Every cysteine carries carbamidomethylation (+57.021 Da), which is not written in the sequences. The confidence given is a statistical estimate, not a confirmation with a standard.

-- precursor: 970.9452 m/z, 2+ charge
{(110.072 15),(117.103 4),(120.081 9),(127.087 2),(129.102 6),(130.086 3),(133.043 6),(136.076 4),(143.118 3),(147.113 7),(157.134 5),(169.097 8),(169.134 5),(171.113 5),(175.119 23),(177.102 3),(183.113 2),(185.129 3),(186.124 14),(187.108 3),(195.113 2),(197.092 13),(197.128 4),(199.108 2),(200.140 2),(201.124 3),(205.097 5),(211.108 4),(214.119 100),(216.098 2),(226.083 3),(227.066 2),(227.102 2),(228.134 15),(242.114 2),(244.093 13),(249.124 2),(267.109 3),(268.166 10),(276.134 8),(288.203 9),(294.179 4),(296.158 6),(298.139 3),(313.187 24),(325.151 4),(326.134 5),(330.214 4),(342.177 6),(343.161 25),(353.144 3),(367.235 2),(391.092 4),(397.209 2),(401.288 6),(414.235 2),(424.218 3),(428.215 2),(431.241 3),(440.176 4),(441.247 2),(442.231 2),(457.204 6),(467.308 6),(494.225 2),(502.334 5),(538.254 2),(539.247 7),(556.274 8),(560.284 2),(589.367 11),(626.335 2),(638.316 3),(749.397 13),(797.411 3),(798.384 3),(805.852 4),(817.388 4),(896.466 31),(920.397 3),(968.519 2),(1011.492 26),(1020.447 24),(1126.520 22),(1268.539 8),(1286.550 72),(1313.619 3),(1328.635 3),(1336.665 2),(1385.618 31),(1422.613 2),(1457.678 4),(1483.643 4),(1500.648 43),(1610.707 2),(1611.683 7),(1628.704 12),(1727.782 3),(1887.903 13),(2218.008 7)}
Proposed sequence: VNVQDVCDDFCSTLLR (0.99)
Modified residues: only the fixed ones | Bonds covered: 14 of 15 | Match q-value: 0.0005 | Neutral mass: 1939.876 Da
Assigned peaks: y1 = 175.119; y2 = 288.203; y3 = 401.288; y4 = 502.334; y5 = 589.367; y6 = 749.397; y7 = 896.466; y8 = 1011.492; y9 = 1126.520; y10 = 1286.550; y11 = 1385.618; y12 = 1500.648; y13 = 1628.704; y14 = 1727.782; b2 = 214.119; b3 = 313.187; b4 = 441.247; b5 = 556.274; y10-H2O = 1268.539; y13-H2O = 1610.707; y13-NH3 = 1611.683; y13-H2O^2+ = 805.852; b2-NH3 = 197.092; b3-NH3 = 296.158; b4-NH3 = 424.218; b5-NH3 = 539.247; b6-NH3 = 638.316; a2 = 186.124; internal VQ-CO = 200.140; internal QD-CO = 216.098; internal VQ = 228.134; internal QD = 244.093; internal NVQ = 342.177; internal VQD = 343.161; internal CDD = 391.092; internal VQDV = 442.231; internal NVQD = 457.204; immonium F = 120.081; immonium C(cam) = 133.043

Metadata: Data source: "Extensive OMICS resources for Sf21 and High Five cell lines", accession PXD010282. The study covers Spodoptera frugiperda and Trichoplusia ni. Sample details: strain: Sf21; material: cells; extract: tryptic peptides, high pH reversed-phase prefractionated; method: MaxQuant Andromeda peak list, HCD FTMS. Proteins were digested with trypsin. Note that fragments of known charge are reported as if singly charged.